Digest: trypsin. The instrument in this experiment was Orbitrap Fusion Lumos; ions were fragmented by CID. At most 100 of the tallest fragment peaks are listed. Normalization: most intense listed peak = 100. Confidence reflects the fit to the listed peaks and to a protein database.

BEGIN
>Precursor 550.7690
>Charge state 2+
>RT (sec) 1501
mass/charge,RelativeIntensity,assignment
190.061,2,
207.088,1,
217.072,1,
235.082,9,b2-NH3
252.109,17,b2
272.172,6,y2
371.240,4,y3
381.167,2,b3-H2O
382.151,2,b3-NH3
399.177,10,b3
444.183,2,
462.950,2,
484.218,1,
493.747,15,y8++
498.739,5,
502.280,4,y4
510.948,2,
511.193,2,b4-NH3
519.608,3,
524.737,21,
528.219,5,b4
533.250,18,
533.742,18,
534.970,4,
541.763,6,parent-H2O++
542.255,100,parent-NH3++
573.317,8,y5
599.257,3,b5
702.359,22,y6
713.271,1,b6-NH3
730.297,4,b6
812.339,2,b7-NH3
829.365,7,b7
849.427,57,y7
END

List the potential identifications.
NHFEAMVPR, 99%